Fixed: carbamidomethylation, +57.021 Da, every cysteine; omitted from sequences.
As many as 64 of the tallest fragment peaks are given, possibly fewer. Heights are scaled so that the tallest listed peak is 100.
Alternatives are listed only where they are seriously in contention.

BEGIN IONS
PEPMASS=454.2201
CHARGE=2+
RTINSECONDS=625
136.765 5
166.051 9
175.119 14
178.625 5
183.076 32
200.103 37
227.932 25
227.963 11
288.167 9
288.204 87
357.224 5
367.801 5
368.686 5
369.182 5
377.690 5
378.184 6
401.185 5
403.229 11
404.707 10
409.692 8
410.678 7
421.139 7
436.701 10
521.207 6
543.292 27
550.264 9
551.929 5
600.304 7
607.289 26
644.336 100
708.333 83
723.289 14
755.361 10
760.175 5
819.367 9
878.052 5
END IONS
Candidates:
  AQTGM(+15.99)DIR [very strong]
Mods: oxidation on M5
Calculated mass: 906.4229 Da
Error: +3.0 ppm
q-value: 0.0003
Measured neutral mass: 906.426 Da
Matched peaks:
175.119 → y1
183.076 → b2-17
200.103 → b2
288.204 → y2
403.229 → y3
409.692 → y7-18^2
421.139 → internal TGM(+15.99)D
543.292 → y5-64
550.264 → y4
607.289 → y5
644.336 → y6-64
708.333 → y6
819.367 → y7-17

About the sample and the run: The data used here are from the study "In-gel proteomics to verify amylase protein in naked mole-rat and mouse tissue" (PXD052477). Species listed for the study: Mus musculus and Heterocephalus glaber. Conditions of this sample: extract: in-gel tryptic digest. The proteins had been digested by trypsin. The instrument in this experiment was Orbitrap Exploris 480; ions were fragmented by HCD.